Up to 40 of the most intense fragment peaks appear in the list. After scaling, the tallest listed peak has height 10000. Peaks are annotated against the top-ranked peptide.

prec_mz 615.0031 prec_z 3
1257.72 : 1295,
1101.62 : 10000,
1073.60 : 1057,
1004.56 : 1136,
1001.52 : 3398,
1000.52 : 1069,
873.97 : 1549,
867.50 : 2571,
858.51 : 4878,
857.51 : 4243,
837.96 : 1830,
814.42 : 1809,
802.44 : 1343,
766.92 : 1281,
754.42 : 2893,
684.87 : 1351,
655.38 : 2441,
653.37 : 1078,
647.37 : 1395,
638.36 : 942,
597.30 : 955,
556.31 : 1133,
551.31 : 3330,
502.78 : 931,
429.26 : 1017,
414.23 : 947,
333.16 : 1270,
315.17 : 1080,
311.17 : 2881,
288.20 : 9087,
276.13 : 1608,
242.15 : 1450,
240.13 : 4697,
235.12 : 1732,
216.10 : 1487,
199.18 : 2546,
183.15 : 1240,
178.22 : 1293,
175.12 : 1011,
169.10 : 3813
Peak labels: 169.10 is b2; 175.12 is y1; 235.12 is int PH; 240.13 is b3; 276.13 is int FQ; 288.20 is y2; 311.17 is b4; 333.16 is int FQG; 502.78 is y8^2; 551.31 is y9^2; 653.37 is y5; 684.87 is y12-NH3^2; 754.42 is y6; 766.92 is y13^2; 802.44 is y14^2; 837.96 is y15^2; 867.50 is y7; 1004.56 is y8; 1101.62 is y9; 1257.72 is y11
Ranking: {"PAAAFQGVPHLTHLDLR": "almost certain"}
Mods: none
Chemical formula: C84H131N25O22
Calculated mass: 1841.9901 Da
Error: -1.4 ppm
Bond coverage: 11 of 16
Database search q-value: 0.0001
From protein: Chondroadherin-like protein (CHADL, Q6NUI6)
Position in protein: 78-94
Precursor neutral mass: 1841.987 Da
Specificity: one end was not made by the enzyme

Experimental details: The sample is from Homo sapiens. enzyme=trypsin. The instrument used was Orbitrap Fusion Lumos.